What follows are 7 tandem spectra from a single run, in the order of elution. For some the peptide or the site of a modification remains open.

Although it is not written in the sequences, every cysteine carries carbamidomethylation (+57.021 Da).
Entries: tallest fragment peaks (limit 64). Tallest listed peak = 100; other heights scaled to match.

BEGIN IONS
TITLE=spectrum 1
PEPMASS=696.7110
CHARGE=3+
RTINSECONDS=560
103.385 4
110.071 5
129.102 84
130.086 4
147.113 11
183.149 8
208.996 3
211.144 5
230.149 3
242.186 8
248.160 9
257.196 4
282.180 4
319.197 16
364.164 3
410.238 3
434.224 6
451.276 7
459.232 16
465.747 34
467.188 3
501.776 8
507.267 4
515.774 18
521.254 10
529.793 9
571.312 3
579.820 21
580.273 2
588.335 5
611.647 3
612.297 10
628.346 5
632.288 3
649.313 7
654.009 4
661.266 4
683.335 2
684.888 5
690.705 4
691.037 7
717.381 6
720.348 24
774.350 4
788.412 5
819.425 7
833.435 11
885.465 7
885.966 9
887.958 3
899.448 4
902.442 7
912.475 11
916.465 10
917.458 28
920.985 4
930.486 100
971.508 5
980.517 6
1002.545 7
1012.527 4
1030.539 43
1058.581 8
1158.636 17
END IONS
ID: no reliable match

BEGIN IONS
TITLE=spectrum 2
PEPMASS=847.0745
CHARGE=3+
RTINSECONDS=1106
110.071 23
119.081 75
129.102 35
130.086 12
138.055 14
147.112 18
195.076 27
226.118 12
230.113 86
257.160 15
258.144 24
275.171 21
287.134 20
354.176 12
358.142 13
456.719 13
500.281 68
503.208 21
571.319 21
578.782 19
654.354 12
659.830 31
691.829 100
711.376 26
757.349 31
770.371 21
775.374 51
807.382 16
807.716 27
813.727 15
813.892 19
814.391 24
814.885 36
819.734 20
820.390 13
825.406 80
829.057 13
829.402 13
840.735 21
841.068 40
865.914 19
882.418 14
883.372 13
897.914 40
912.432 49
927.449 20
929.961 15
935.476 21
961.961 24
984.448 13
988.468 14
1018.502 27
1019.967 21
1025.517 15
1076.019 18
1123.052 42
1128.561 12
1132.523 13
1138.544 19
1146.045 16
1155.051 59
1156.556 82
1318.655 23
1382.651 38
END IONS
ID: TQGTDLKTSSHPEMLHGM[Oxidation]APQQK selected as M+1
Chance of being right: 0.99
Theoretical neutral mass: 2537.2003 Da; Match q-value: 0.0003; Taxon: Homo sapiens
Ion assignments: 147.11 y(1) | 275.17 y(2) | 500.28 y(4) | 571.32 y(5) | 775.37 y(7) | 912.43 y(8) | 456.72 y(8)++ | 1025.52 y(9) | 897.91 y(16)++ | 961.96 y(17)++ | 1018.50 y(18)++ | 1076.02 y(19)++ | 1155.05 y(21)++ | 770.37 y(21)+++ | 230.11 b(2) | 287.13 b(3) | 503.21 b(5) | 1156.56 b(11) | 578.78 b(11)++ | 1382.65 b(13) | 691.83 b(13)++ | 757.35 b(14)++ | 813.89 b(15)++ | 882.42 b(16)++ | 984.45 b(18)++ | 1019.97 b(19)++ | 1132.52 b(21)++ | 129.10 y(1)-H2O | 130.09 y(1)-NH3 | 257.16 y(2)-H2O | 258.14 y(2)-NH3 | 654.35 y(6)-CH4SO | 711.38 y(7)-CH4SO | 1318.66 y(12)-CH4SO | 865.91 y(16)-CH4SO++ | 929.96 y(17)-CH4SO++ | 1123.05 y(21)-CH4SO++ | 1146.05 y(21)-H2O++ | 1138.54 b(11)-H2O | 1128.56 a(11) | 825.41 prec-CH4SO+++ | 840.74 prec-H2O+++ | 841.07 prec-NH3+++ | 226.12 int(PQ) | 354.18 int(PQQ) | 358.14 int(PEM) | 110.07 imm H | 814.39 b(15)++ iso1

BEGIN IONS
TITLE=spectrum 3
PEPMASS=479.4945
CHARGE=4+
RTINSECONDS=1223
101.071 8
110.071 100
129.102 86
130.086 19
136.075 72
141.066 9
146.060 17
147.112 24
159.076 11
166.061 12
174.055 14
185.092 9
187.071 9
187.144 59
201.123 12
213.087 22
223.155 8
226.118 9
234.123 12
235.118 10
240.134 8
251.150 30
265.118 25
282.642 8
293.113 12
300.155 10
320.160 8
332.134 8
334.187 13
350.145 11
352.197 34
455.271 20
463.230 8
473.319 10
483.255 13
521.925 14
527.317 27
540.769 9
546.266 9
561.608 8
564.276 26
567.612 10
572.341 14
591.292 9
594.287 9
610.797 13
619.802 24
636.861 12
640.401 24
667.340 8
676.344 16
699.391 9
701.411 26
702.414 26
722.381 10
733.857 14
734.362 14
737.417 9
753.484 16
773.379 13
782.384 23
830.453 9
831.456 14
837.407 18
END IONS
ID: TLHPDLGTDKDKEQW[Trp->Kynurenin]K
Chance of being right: 0.90
Theoretical neutral mass: 1913.9483 Da; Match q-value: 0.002; Taxon: Homo sapiens
Ion assignments: 147.11 y(1) | 594.29 y(4) | 722.38 y(5) | 837.41 y(6) | 483.26 y(7)++ | 540.77 y(8)++ | 591.29 y(9)++ | 619.80 y(10)++ | 676.34 y(11)++ | 733.86 y(12)++ | 782.38 y(13)++ | 521.93 y(13)+++ | 567.61 y(14)+++ | 352.20 b(3) | 564.28 b(5) | 282.64 b(5)++ | 129.10 y(1)-H2O | 130.09 y(1)-NH3 | 320.16 y(2)-NH3 | 610.80 y(10)-H2O++ | 667.34 y(11)-H2O++ | 773.38 y(13)-H2O++ | 334.19 b(3)-H2O | 546.27 b(5)-H2O | 187.14 a(2) | 141.07 int(GT-H2O) | 159.08 int(GT) | 185.09 int(PD-CO) | 213.09 int(PD) | 223.16 int(LH-CO) | 235.12 int(HP) | 251.15 int(LH) | 350.15 int(HPD) | 463.23 int(LHPD) | 101.07 imm Q | 110.07 imm H | 734.36 y(12)++ iso1

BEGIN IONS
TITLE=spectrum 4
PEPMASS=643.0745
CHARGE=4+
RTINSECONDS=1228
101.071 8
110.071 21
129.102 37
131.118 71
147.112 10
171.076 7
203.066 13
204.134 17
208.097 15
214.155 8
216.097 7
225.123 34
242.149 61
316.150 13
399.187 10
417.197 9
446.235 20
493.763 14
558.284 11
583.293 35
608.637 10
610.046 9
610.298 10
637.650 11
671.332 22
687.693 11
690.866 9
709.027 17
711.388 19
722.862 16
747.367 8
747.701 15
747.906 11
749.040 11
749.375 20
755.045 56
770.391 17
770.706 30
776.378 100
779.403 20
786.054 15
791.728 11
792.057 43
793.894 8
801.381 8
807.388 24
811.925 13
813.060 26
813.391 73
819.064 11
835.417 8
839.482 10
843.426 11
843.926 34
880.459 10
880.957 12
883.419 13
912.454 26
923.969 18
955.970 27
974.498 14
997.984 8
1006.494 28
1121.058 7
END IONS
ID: IQSDLTSHEISLEEM[Oxidation]KKHNQGK selected as M+1
Chance of being right: 0.99
Theoretical neutral mass: 2567.2650 Da; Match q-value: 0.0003; Taxon: Homo sapiens
Ion assignments: 147.11 y(1) | 204.13 y(2) | 446.24 y(4) | 583.29 y(5) | 711.39 y(6) | 839.48 y(7) | 493.76 y(8)++ | 558.28 y(9)++ | 722.86 y(12)++ | 779.40 y(13)++ | 843.93 y(14)++ | 912.45 y(15)++ | 608.64 y(15)+++ | 955.97 y(16)++ | 637.65 y(16)+++ | 1006.49 y(17)++ | 671.33 y(17)+++ | 709.03 y(18)+++ | 747.37 y(19)+++ | 776.38 y(20)+++ | 819.06 y(21)+++ | 242.15 b(2) | 129.10 y(1)-H2O | 690.87 y(12)-CH4SO++ | 811.93 y(14)-CH4SO++ | 835.42 y(14)-NH3++ | 880.46 y(15)-CH4SO++ | 923.97 y(16)-CH4SO++ | 974.50 y(17)-CH4SO++ | 997.98 y(17)-NH3++ | 225.12 b(2)-NH3 | 214.16 a(2) | 203.07 int(SD) | 216.10 int(QS) | 316.15 int(SDL) | 417.20 int(SDLT) | 101.07 imm Q | 110.07 imm H | 747.70 y(19)+++ iso1 | 880.96 y(15)-CH4SO++ iso1

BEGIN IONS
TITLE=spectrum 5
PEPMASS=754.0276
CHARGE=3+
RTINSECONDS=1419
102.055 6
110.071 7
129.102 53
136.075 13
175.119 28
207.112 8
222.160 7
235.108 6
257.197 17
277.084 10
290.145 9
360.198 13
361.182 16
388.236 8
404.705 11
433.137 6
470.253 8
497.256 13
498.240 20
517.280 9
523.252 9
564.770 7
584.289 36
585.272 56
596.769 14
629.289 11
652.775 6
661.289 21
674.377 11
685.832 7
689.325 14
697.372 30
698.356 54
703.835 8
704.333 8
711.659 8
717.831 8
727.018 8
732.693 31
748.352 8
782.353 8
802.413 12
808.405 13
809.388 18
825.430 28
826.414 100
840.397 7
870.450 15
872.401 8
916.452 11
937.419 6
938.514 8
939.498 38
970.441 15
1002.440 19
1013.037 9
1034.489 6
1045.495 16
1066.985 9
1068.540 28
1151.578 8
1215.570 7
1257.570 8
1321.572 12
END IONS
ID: KKMEGDLNEM[Oxidation]EIQLSHAN[Deamidated]R
Chance of being right: 0.80
Competing matches: KKMEGDLNEM[Oxidation]EIQ[Deamidated]LSHANR, 0.20
Ion assignments for the leading candidate: 175.12 y(1) | 290.15 y(2) | 361.18 y(3) | 498.24 y(4) | 585.27 y(5) | 698.36 y(6) | 826.41 y(7) | 939.50 y(8) | 470.25 y(8)++ | 1068.54 y(9) | 1215.57 y(10) | 872.40 y(15)++ | 1002.44 y(17)++ | 257.20 b(2) | 129.10 b(2)++ | 388.24 b(3) | 517.28 b(4) | 689.33 b(6) | 802.41 b(7) | 916.45 b(8) | 1045.50 b(9) | 523.25 b(9)++ | 596.77 b(10)++ | 1321.57 b(11) | 661.29 b(11)++ | 717.83 b(12)++ | 808.41 y(7)-H2O | 809.39 y(7)-NH3 | 404.71 y(7)-H2O++ | 1151.58 y(10)-CH4SO | 840.40 y(15)-CH4SO++ | 970.44 y(17)-CH4SO++ | 1257.57 b(11)-CH4SO | 652.78 b(11)-NH3++ | 732.69 prec-CH4SO+++ | 748.35 prec-NH3+++ | 277.08 int(EM[Oxidation]) | 433.14 int(MEGD) | 102.06 imm E | 110.07 imm H

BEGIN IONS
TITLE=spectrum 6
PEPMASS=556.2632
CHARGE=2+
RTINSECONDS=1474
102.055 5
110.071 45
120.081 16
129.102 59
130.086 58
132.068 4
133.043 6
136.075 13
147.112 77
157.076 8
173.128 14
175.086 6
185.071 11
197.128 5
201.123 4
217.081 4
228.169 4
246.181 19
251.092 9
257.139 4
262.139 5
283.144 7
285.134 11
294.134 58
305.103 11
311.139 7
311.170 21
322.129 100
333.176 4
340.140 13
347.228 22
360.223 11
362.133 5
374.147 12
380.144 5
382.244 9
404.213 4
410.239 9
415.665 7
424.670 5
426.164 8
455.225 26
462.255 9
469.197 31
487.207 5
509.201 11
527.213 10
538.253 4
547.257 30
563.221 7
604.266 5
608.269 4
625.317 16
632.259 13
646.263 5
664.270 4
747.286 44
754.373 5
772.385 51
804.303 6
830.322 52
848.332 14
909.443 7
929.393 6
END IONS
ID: W[Oxidation]HFYDTVK
Chance of being right: 0.75
Ion assignments: 147.11 y(1) | 246.18 y(2) | 347.23 y(3) | 462.26 y(4) | 625.32 y(5) | 772.39 y(6) | 909.44 y(7) | 455.23 y(7)++ | 340.14 b(2) | 487.21 b(3) | 129.10 y(1)-H2O | 130.09 y(1)-NH3 | 228.17 y(2)-H2O | 754.37 y(6)-H2O | 322.13 b(2)-H2O | 469.20 b(3)-H2O | 632.26 b(4)-H2O | 747.29 b(5)-H2O | 374.15 b(5)-H2O++ | 848.33 b(6)-H2O | 424.67 b(6)-H2O++ | 175.09 a(1) | 547.26 prec-H2O++ | 173.13 int(TV-CO) | 201.12 int(TV) | 217.08 int(DT) | 257.14 int(HF-CO) | 283.14 int(FY-CO) | 285.13 int(HF) | 311.14 int(FY) | 362.13 int(YDT-H2O) | 380.14 int(YDT) | 426.16 int(FYD) | 527.21 int(FYDT) | 563.22 int(HFYD) | 110.07 imm H | 120.08 imm F | 136.08 imm Y

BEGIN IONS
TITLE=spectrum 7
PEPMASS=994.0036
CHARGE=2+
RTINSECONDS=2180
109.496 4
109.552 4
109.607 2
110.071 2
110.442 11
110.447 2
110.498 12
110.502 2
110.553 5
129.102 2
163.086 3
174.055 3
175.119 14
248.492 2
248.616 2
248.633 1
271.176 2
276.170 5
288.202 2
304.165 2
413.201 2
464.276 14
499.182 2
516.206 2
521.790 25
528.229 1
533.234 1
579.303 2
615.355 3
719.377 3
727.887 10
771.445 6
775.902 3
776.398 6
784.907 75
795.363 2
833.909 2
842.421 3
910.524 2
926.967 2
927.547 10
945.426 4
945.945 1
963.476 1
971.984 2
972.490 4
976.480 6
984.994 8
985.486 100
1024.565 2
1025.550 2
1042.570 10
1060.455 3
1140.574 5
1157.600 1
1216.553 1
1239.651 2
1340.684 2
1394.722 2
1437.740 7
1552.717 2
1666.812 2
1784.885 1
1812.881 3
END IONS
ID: W[Trp->Kynurenin]IDNPTVDDRGVGQAAIR
Chance of being right: 0.90
Theoretical neutral mass: 1985.9919 Da; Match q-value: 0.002; Taxon: Homo sapiens
Ion assignments: 175.12 y(1) | 288.20 y(2) | 615.36 y(6) | 771.45 y(8) | 927.55 y(9) | 464.28 y(9)++ | 1042.57 y(10) | 521.79 y(10)++ | 1157.60 y(11) | 579.30 y(11)++ | 727.89 y(14)++ | 784.91 y(15)++ | 842.42 y(16)++ | 304.17 b(2) | 533.23 b(4) | 945.43 b(8) | 1060.46 b(9) | 1216.55 b(10) | 1812.88 b(17) | 271.18 y(2)-NH3 | 910.52 y(9)-NH3 | 1024.57 y(10)-H2O | 1025.55 y(10)-NH3 | 1140.57 y(11)-NH3 | 1239.65 y(12)-NH3 | 1340.68 y(13)-NH3 | 1437.74 y(14)-NH3 | 719.38 y(14)-NH3++ | 775.90 y(15)-H2O++ | 776.40 y(15)-NH3++ | 1666.81 y(16)-NH3 | 833.91 y(16)-NH3++ | 516.21 b(4)-NH3 | 163.09 a(1) | 276.17 a(2) | 1784.89 a(17) | 984.99 prec-H2O++ | 985.49 prec-NH3++ | 413.20 int(PTVD) | 528.23 int(PTVDD)

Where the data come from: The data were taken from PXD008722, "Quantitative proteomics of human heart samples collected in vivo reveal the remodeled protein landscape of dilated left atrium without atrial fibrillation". Sample from Homo sapiens. Conditions of this sample: material: right atrium biopsy; clinical group: mitral valve regurgitation; fraction: 12. Proteins were proteolysed with trypsin. Acquired on Q Exactive with HCD.